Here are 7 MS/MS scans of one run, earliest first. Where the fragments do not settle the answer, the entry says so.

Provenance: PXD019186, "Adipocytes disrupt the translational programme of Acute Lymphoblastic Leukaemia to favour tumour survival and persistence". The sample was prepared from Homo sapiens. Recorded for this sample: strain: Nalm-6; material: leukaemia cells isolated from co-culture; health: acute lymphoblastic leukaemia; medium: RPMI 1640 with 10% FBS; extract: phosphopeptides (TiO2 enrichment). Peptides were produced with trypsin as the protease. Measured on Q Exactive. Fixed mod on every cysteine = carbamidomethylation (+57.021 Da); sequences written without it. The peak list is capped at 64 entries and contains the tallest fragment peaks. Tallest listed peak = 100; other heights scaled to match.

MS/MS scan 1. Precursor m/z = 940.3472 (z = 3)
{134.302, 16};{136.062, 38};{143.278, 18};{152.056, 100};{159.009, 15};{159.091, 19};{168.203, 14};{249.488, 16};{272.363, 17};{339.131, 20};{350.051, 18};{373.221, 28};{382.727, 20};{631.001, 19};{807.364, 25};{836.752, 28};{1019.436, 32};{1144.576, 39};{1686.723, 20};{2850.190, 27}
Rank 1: T(ph)CEERPAEDGSDEEDPDSM(ox)EAPTR
Confidence: 45%
Lower-ranked matches: TCEERPAEDGS(ph)DEEDPDSM(ox)EAPTR, 15%; other, 40%
Matched peaks (first sequence):
{134.302, 16} none;{136.062, 38} none;{143.278, 18} none;{152.056, 100} none;{159.009, 15} none;{159.091, 19} none;{168.203, 14} none;{249.488, 16} none;{272.363, 17} none;{339.131, 20} none;{350.051, 18} none;{373.221, 28} y3+;{382.727, 20} none;{631.001, 19} none;{807.364, 25} y7+;{836.752, 28} none;{1019.436, 32} y9+;{1144.576, 39} none;{1686.723, 20} none;{2850.190, 27} none

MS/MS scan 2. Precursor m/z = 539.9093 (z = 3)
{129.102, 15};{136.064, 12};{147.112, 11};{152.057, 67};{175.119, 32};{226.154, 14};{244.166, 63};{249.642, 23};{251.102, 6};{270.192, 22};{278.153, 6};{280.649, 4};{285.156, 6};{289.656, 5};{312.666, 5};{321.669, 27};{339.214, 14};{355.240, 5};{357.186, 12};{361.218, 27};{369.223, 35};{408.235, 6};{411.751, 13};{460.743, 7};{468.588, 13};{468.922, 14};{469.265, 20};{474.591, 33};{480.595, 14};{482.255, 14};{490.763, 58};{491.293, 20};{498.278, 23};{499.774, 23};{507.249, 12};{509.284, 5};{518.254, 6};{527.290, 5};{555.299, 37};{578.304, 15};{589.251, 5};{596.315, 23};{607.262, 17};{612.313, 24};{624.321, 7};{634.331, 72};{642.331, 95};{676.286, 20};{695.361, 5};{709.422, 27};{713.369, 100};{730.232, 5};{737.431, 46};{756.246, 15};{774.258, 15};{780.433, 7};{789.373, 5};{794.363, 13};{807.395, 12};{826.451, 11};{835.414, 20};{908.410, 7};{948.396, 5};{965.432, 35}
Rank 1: RLS(ph)STS(ph)LASGHSVR
Confidence: 40%
Lower-ranked matches: RLS(ph)S(ph)TSLASGHSVR, 30%; RLS(ph)ST(ph)SLASGHSVR, 10%; RLSS(ph)TS(ph)LASGHSVR, 10%
Matched peaks (first sequence):
{129.102, 15} none;{136.064, 12} none;{147.112, 11} none;{152.057, 67} none;{175.119, 32} y1+;{226.154, 14} none;{244.166, 63} none;{249.642, 23} y4++;{251.102, 6} none;{270.192, 22} b2+;{278.153, 6} y5++;{280.649, 4} none;{285.156, 6} none;{289.656, 5} none;{312.666, 5} y6-H2O++;{321.669, 27} y6++;{339.214, 14} b3-H3PO4+;{355.240, 5} none;{357.186, 12} y7++;{361.218, 27} y3+;{369.223, 35} none;{408.235, 6} none;{411.751, 13} none;{460.743, 7} none;{468.588, 13} none;{468.922, 14} none;{469.265, 20} none;{474.591, 33} none;{480.595, 14} none;{482.255, 14} none;{490.763, 58} none;{491.293, 20} none;{498.278, 23} y4+;{499.774, 23} none;{507.249, 12} prec-H3PO4+++;{509.284, 5} none;{518.254, 6} none;{527.290, 5} b5-H3PO4+;{555.299, 37} y5+;{578.304, 15} none;{589.251, 5} none;{596.315, 23} none;{607.262, 17} b5-H2O+;{612.313, 24} none;{624.321, 7} y6-H2O+;{634.331, 72} none;{642.331, 95} y6+;{676.286, 20} none;{695.361, 5} y7-H2O+;{709.422, 27} none;{713.369, 100} y7+;{730.232, 5} none;{737.431, 46} none;{756.246, 15} none;{774.258, 15} b6-H2O+;{780.433, 7} none;{789.373, 5} none;{794.363, 13} none;{807.395, 12} none;{826.451, 11} y8+;{835.414, 20} none;{908.410, 7} none;{948.396, 5} none;{965.432, 35} none

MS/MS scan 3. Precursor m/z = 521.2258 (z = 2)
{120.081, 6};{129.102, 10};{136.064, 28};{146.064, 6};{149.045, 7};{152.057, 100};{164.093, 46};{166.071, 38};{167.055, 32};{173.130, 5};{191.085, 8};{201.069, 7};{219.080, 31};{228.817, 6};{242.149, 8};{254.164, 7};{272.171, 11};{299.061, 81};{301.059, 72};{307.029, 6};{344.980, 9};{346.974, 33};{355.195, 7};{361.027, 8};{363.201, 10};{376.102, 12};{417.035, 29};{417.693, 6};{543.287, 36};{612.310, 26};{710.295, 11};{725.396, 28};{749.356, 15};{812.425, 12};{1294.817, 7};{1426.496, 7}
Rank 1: MSLS(ph)PSSPR
Confidence: 99%
Lower-ranked matches: none in contention
Chemical formula: C39H69N12O17PS
Matched peaks:
{120.081, 6} none;{129.102, 10} none;{136.064, 28} none;{146.064, 6} none;{149.045, 7} none;{152.057, 100} none;{164.093, 46} none;{166.071, 38} none;{167.055, 32} none;{173.130, 5} none;{191.085, 8} a2+;{201.069, 7} b2-H2O+;{219.080, 31} b2+;{228.817, 6} none;{242.149, 8} none;{254.164, 7} none;{272.171, 11} y2+;{299.061, 81} none;{301.059, 72} none;{307.029, 6} none;{344.980, 9} none;{346.974, 33} none;{355.195, 7} none;{361.027, 8} none;{363.201, 10} y7-H3PO4++;{376.102, 12} none;{417.035, 29} none;{417.693, 6} none;{543.287, 36} y5+;{612.310, 26} y6-H3PO4+;{710.295, 11} y6+;{725.396, 28} y7-H3PO4+;{749.356, 15} none;{812.425, 12} y8-H3PO4+;{1294.817, 7} none;{1426.496, 7} none

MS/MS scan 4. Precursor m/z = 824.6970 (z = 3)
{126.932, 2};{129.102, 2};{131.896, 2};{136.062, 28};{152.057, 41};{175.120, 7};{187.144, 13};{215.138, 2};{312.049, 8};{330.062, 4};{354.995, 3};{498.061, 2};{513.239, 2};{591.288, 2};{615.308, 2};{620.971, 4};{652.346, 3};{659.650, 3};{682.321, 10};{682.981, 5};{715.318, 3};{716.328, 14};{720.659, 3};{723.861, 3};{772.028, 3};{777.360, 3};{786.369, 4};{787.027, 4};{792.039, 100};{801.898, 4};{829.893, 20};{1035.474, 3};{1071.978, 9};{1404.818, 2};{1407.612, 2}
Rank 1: TLDS(ph)DEERPRPAPPDWSHMR
Confidence: 90%
Lower-ranked matches: none in contention
Chemical formula: C101H155N32O37PS
Matched peaks:
{126.932, 2} none;{129.102, 2} none;{131.896, 2} none;{136.062, 28} none;{152.057, 41} none;{175.120, 7} y1+;{187.144, 13} a2+;{215.138, 2} b2+;{312.049, 8} none;{330.062, 4} none;{354.995, 3} none;{498.061, 2} none;{513.239, 2} y8++;{591.288, 2} b10-H3PO4++;{615.308, 2} none;{620.971, 4} none;{652.346, 3} none;{659.650, 3} none;{682.321, 10} none;{682.981, 5} none;{715.318, 3} b12-H2O++;{716.328, 14} y5+;{720.659, 3} none;{723.861, 3} y12++;{772.028, 3} none;{777.360, 3} none;{786.369, 4} none;{787.027, 4} none;{792.039, 100} prec-H3PO4+++;{801.898, 4} y13++;{829.893, 20} b15-H3PO4++;{1035.474, 3} none;{1071.978, 9} y17++;{1404.818, 2} none;{1407.612, 2} none

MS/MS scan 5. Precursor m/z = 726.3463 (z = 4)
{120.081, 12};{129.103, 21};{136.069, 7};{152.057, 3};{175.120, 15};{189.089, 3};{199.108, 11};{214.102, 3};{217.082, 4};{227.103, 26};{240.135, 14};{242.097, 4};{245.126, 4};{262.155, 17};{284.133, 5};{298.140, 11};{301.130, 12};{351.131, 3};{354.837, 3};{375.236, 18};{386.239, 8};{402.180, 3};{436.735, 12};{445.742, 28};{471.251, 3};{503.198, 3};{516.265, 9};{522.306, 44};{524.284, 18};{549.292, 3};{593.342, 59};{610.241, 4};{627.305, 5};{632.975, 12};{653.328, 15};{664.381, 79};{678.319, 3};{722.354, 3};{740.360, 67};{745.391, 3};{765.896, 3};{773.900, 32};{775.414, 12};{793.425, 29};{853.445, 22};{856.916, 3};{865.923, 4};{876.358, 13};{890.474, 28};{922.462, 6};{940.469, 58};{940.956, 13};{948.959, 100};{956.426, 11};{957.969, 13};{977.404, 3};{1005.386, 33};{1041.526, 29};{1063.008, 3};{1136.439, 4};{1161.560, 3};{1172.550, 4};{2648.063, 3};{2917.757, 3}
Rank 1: KEKPELSEPSHLNGPS(ph)SDPEAAFLSR
Confidence: 60%
Lower-ranked matches: KEKPELSEPSHLNGPSS(ph)DPEAAFLSR, 40%
Matched peaks (first sequence):
{120.081, 12} imm F;{129.103, 21} none;{136.069, 7} none;{152.057, 3} none;{175.120, 15} y1+;{189.089, 3} int SE-CO;{199.108, 11} int PE-CO;{214.102, 3} none;{217.082, 4} int SE;{227.103, 26} int PE;{240.135, 14} b2-H2O+;{242.097, 4} none;{245.126, 4} y2-NH3+;{262.155, 17} y2+;{284.133, 5} none;{298.140, 11} int PEA;{301.130, 12} none;{351.131, 3} none;{354.837, 3} none;{375.236, 18} y3+;{386.239, 8} b3+;{402.180, 3} none;{436.735, 12} y8-H2O++;{445.742, 28} y8++;{471.251, 3} b8++;{503.198, 3} none;{516.265, 9} b14+++;{522.306, 44} y4+;{524.284, 18} none;{549.292, 3} none;{593.342, 59} y5+;{610.241, 4} none;{627.305, 5} none;{632.975, 12} none;{653.328, 15} none;{664.381, 79} y6+;{678.319, 3} none;{722.354, 3} none;{740.360, 67} none;{745.391, 3} b13++;{765.896, 3} none;{773.900, 32} b14++;{775.414, 12} y7-H2O+;{793.425, 29} y7+;{853.445, 22} none;{856.916, 3} none;{865.923, 4} none;{876.358, 13} none;{890.474, 28} y8+;{922.462, 6} none;{940.469, 58} none;{940.956, 13} none;{948.959, 100} none;{956.426, 11} none;{957.969, 13} b18-H3PO4++;{977.404, 3} none;{1005.386, 33} none;{1041.526, 29} none;{1063.008, 3} none;{1136.439, 4} none;{1161.560, 3} y11-H3PO4+;{1172.550, 4} none;{2648.063, 3} none;{2917.757, 3} none

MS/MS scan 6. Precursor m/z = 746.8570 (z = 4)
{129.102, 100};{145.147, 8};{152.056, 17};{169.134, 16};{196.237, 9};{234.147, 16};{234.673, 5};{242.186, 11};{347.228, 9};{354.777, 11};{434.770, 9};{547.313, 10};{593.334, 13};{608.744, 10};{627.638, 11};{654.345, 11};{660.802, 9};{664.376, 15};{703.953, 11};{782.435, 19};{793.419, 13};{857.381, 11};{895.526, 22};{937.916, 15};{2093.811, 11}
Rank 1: IKPVTENLVLSSHTGFCQS(ph)SGDEALSK
Confidence: 20%
Lower-ranked matches: IKPVTENLVLSSHTGFCQSS(ph)GDEALSK, 15%; IKPVTENLVLS(ph)SHTGFCQSSGDEALSK, 10%; IKPVTENLVLSS(ph)HTGFCQSSGDEALSK, 10%; other, 45%
Matched peaks (first sequence):
{129.102, 100} y1-H2O+;{145.147, 8} none;{152.056, 17} none;{169.134, 16} none;{196.237, 9} none;{234.147, 16} y2+;{234.673, 5} none;{242.186, 11} b2+;{347.228, 9} y3+;{354.777, 11} none;{434.770, 9} none;{547.313, 10} y5+;{593.334, 13} none;{608.744, 10} none;{627.638, 11} none;{654.345, 11} int PVTENL;{660.802, 9} none;{664.376, 15} none;{703.953, 11} none;{782.435, 19} b7+;{793.419, 13} none;{857.381, 11} none;{895.526, 22} b8+;{937.916, 15} none;{2093.811, 11} none

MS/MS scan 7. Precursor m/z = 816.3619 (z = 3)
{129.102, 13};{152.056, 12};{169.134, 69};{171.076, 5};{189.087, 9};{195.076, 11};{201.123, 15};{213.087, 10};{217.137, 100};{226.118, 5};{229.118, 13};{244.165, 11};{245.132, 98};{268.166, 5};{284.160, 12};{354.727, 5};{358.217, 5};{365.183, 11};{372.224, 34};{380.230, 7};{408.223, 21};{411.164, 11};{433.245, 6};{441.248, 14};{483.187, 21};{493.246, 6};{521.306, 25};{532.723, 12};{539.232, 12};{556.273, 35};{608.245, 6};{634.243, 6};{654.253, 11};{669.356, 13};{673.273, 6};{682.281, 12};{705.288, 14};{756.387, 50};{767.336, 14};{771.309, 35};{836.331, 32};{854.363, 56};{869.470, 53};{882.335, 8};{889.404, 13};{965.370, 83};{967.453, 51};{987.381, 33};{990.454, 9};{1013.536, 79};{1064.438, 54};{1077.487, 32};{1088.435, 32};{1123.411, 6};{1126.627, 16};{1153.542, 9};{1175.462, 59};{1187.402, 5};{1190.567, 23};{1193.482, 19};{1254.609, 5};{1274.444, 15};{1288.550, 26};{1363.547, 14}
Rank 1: KECSEAMEVETSVISIDS(ph)PQK
Confidence: 99%
Lower-ranked matches: none in contention
Chemical formula: C97H164N25O42PS2
Matched peaks:
{129.102, 13} y1-H2O+;{152.056, 12} none;{169.134, 69} none;{171.076, 5} int TS-H2O;{189.087, 9} int TS;{195.076, 11} none;{201.123, 15} int IS;{213.087, 10} none;{217.137, 100} none;{226.118, 5} int PQ;{229.118, 13} int EV;{244.165, 11} none;{245.132, 98} none;{268.166, 5} none;{284.160, 12} none;{354.727, 5} none;{358.217, 5} none;{365.183, 11} none;{372.224, 34} y3+;{380.230, 7} none;{408.223, 21} none;{411.164, 11} none;{433.245, 6} none;{441.248, 14} y4-H3PO4+;{483.187, 21} b8++;{493.246, 6} none;{521.306, 25} none;{532.723, 12} b9++;{539.232, 12} y4+;{556.273, 35} y5-H3PO4+;{608.245, 6} none;{634.243, 6} b5+;{654.253, 11} y5+;{669.356, 13} y6-H3PO4+;{673.273, 6} none;{682.281, 12} b12-H2O++;{705.288, 14} b6+;{756.387, 50} y7-H3PO4+;{767.336, 14} y6+;{771.309, 35} none;{836.331, 32} b7+;{854.363, 56} y7+;{869.470, 53} y8-H3PO4+;{882.335, 8} none;{889.404, 13} none;{965.370, 83} b8+;{967.453, 51} y8+;{987.381, 33} none;{990.454, 9} none;{1013.536, 79} none;{1064.438, 54} b9+;{1077.487, 32} none;{1088.435, 32} none;{1123.411, 6} none;{1126.627, 16} none;{1153.542, 9} y10+;{1175.462, 59} b10-H2O+;{1187.402, 5} none;{1190.567, 23} none;{1193.482, 19} b10+;{1254.609, 5} y11+;{1274.444, 15} none;{1288.550, 26} none;{1363.547, 14} b12-H2O+